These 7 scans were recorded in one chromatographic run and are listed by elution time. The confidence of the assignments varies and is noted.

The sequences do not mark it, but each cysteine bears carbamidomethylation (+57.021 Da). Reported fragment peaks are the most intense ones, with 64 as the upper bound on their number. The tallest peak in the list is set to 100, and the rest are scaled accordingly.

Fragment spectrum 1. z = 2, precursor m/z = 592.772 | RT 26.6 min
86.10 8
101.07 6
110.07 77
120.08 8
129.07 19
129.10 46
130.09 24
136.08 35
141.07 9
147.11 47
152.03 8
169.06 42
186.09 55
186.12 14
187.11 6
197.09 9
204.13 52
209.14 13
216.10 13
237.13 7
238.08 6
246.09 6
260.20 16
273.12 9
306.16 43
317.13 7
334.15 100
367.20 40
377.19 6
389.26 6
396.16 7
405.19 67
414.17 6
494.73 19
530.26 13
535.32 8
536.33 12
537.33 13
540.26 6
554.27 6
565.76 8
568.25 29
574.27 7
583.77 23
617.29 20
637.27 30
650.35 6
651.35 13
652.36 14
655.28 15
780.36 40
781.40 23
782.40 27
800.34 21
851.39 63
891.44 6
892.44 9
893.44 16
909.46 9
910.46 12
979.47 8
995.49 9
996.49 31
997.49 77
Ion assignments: 147.11 [y1]; 204.13 [y2]; 367.20 [y3]; 530.26 [y4]; 617.29 [y5]; 780.36 [y6]; 851.39 [y7]; 494.73 [y8^2+]; 197.09 [b2]; 334.15 [b3]; 405.19 [b4]; 568.25 [b5]; 655.28 [b6]; 129.10 [y1-H2O]; 130.09 [y1-NH3]; 186.12 [y2-H2O]; 187.11 [y2-NH3]; 637.27 [b6-H2O]; 800.34 [b7-H2O]; 306.16 [a3]; 377.19 [a4]; 540.26 [a5]; 583.77 [precursor-H2O^2+]; 396.16 [internal-YSY-H2O]; 414.17 [internal-YSY]; 110.07 [Imm-H]; 136.08 [Imm-Y]
Possible peptides:
* VD[Dehydrated]HAYSYYGK - 90%

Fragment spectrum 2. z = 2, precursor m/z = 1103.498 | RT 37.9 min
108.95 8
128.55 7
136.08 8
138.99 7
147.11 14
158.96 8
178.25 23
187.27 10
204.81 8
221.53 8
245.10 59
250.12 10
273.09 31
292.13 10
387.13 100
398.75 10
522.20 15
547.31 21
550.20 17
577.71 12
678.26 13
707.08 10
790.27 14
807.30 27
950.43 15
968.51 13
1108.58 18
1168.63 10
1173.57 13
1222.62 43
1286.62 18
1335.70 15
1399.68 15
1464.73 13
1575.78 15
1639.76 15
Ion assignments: 147.11 [y1]; 547.31 [y5]; 968.51 [y9]; 1286.62 [y12]; 1399.68 [y13]; 273.09 [b2]; 387.13 [b3]; 550.20 [b4]; 678.26 [b5]; 807.30 [b6]; 1108.58 [y11-CH4SO]; 1222.62 [y12-CH4SO]; 1335.70 [y13-CH4SO]; 1639.76 [y15-NH3]; 790.27 [b6-NH3]; 245.10 [a2]; 522.20 [a4]; 292.13 [internal-YQ]; 136.08 [Imm-Y]
Possible peptides:
* [Delta:H(2)C(2)]-DMNYQEINGM[Oxidation]GHNLGETLK - 90%

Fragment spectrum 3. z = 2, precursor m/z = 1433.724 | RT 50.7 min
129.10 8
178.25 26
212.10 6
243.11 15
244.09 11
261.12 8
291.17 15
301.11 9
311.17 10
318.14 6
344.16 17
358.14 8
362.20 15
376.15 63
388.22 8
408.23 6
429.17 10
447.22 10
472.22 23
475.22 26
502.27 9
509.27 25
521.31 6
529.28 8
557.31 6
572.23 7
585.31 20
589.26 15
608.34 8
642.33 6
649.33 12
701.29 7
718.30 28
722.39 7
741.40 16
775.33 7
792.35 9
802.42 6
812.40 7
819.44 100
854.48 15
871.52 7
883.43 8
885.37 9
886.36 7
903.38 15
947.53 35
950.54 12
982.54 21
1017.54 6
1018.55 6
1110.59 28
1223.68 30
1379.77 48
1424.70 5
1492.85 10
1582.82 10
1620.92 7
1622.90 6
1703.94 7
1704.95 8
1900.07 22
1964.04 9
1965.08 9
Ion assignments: 291.17 [y3]; 362.20 [y4]; 509.27 [y5]; 608.34 [y6]; 722.39 [y7]; 819.44 [y8]; 947.53 [y9]; 1110.59 [y10]; 1223.68 [y11]; 1379.77 [y13]; 1492.85 [y14]; 1620.92 [y15]; 982.54 [y18^2+]; 261.12 [b2]; 376.15 [b3]; 475.22 [b4]; 589.26 [b5]; 718.30 [b6]; 775.33 [b7]; 903.38 [b8]; 129.10 [y1-H2O]; 802.42 [y8-NH3]; 1703.94 [y16-CH4SO]; 1900.07 [y18-CH4SO]; 950.54 [y18-CH4SO^2+]; 243.11 [b2-H2O]; 358.14 [b3-H2O]; 572.23 [b5-NH3]; 885.37 [b8-H2O]; 886.36 [b8-NH3]; 447.22 [a4]; 212.10 [internal-PN]; 244.09 [internal-NE]; 301.11 [internal-NEG]; 311.17 [internal-PNV]; 344.16 [internal-PVM[Oxidation]]; 429.17 [internal-NEGQ]; 472.22 [internal-QPVM[Oxidation]]; 529.28 [internal-PNVFA]; 585.31 [internal-PVM[Oxidation]QI]; 642.33 [internal-PVM[Oxidation]QIG]; 1704.95 [y16-CH4SO M+1]
Possible peptides:
* [Acetyl]-FADVNEGQPVM[Oxidation]QIGVLYKPNVFAGSK - 80%

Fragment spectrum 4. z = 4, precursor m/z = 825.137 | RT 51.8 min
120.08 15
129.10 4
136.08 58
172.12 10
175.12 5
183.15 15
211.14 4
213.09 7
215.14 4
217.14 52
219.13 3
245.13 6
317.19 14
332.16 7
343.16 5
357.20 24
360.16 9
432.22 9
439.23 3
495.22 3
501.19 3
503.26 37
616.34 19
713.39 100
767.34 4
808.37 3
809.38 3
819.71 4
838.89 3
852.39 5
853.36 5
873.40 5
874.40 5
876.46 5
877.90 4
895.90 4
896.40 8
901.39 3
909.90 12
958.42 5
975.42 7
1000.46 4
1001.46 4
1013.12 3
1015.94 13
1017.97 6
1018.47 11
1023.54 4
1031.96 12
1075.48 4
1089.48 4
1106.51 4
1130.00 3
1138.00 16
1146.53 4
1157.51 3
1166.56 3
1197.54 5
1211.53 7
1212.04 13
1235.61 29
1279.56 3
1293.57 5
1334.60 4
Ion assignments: 175.12 [y1]; 317.19 [y3]; 432.22 [y4]; 503.26 [y5]; 616.34 [y6]; 713.39 [y7]; 357.20 [y7^2+]; 876.46 [y8]; 1235.61 [y11]; 1018.47 [y27^3+]; 245.13 [b2]; 360.16 [b3]; 873.40 [b15^2+]; 975.42 [b17^2+]; 1031.96 [b18^2+]; 1138.00 [b20^2+]; 1211.53 [b21^2+]; 217.14 [a2]; 332.16 [a3]; 183.15 [internal-LP-CO]; 211.14 [internal-LP]; 213.09 [internal-PD]; 343.16 [internal-N[Deamidated]GIG]; 120.08 [Imm-F]; 136.08 [Imm-Y]; 1212.04 [b21^2+ M+1]
Possible peptides:
* MIN[Deamidated]GIGLFCHEFSHTM[Oxidation]GLPDFYPIADAAR - 80%

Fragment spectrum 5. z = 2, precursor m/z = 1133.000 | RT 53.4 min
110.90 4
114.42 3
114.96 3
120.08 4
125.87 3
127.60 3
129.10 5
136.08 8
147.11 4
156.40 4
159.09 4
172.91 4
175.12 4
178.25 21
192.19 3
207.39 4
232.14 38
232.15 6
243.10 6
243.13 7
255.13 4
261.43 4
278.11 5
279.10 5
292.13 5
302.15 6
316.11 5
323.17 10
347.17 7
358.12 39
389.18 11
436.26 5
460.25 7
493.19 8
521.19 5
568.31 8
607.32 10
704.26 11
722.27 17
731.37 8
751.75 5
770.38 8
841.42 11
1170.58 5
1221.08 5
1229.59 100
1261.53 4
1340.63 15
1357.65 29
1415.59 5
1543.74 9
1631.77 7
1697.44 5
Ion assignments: 175.12 [y1]; 232.14 [y2]; 347.17 [y3]; 460.25 [y4]; 607.32 [y5]; 770.38 [y6]; 841.42 [y7]; 1229.59 [y10]; 1357.65 [y11]; 1543.74 [y12]; 243.10 [b2]; 358.12 [b3]; 521.19 [b4]; 722.27 [b6]; 1340.63 [y11-NH3]; 704.26 [b6-H2O]; 493.19 [a4]; 278.11 [internal-YN]; 279.10 [internal-DY]; 292.13 [internal-YQ]; 389.18 [internal-QPY]; 120.08 [Imm-F]; 136.08 [Imm-Y]; 159.09 [Imm-W]
Possible peptides:
* [Acetyl]-AEDYNSWQPYQAYFLDGR - 90%

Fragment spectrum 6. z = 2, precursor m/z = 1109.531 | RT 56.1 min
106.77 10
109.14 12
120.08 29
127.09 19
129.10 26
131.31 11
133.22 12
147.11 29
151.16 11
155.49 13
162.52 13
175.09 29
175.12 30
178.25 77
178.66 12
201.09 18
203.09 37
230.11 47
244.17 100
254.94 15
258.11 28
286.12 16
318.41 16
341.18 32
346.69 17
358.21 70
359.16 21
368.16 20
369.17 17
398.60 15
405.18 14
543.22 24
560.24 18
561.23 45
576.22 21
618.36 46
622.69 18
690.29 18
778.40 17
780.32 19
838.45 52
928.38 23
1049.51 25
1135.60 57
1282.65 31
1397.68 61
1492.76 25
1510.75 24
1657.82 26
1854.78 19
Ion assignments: 147.11 [y1]; 244.17 [y2]; 358.21 [y3]; 618.36 [y5]; 838.45 [y7]; 1282.65 [y10]; 1397.68 [y11]; 1510.75 [y12]; 1657.82 [y13]; 203.09 [b2]; 561.23 [b5]; 129.10 [y1-H2O]; 341.18 [y3-NH3]; 1492.76 [y12-H2O]; 286.12 [b3-H2O]; 543.22 [b5-H2O]; 690.29 [b6-H2O]; 175.09 [a2]; 230.11 [internal-TQ]; 258.11 [internal-QE]; 359.16 [internal-TQE]; 368.16 [internal-GYF]; 405.18 [internal-QEF]; 560.24 [internal-IDEW[Oxidation]]; 120.08 [Imm-F]
Possible peptides:
* AMTQEFIDEW[Oxidation]LGYFINPK - 70%

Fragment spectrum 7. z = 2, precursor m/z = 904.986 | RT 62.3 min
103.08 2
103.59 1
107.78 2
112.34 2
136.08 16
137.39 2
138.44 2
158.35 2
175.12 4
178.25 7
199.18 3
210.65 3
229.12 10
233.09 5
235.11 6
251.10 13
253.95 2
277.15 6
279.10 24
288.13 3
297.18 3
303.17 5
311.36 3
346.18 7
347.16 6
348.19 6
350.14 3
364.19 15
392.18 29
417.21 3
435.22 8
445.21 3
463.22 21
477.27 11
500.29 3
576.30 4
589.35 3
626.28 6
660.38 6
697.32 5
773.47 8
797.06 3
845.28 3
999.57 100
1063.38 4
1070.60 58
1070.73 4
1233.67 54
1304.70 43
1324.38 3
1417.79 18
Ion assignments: 175.12 [y1]; 589.35 [y5]; 660.38 [y6]; 773.47 [y7]; 999.57 [y9]; 500.29 [y9^2+]; 1070.60 [y10]; 1233.67 [y11]; 1304.70 [y12]; 1417.79 [y13]; 229.12 [b2]; 392.18 [b3]; 576.30 [b5]; 364.19 [a3]; 235.11 [internal-AY]; 251.10 [internal-N[Deamidated]Y-CO]; 277.15 [internal-YL]; 279.10 [internal-N[Deamidated]Y]; 348.19 [internal-YLA]; 463.22 [internal-N[Deamidated]YLA]; 136.08 [Imm-Y]
Possible peptides:
* IN[Deamidated]YLAYAPEIAAVMLR - 98%

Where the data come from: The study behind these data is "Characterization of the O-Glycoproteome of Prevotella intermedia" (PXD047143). Taxon: Prevotella intermedia ATCC 25611 = DSM 20706. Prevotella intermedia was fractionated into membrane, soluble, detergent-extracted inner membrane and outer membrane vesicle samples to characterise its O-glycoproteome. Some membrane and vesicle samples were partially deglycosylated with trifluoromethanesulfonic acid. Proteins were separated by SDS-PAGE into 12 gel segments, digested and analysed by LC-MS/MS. The sample: strain: ATCC 25611. The enzyme used for digestion was trypsin. Acquisition instrument: Orbitrap Fusion Lumos.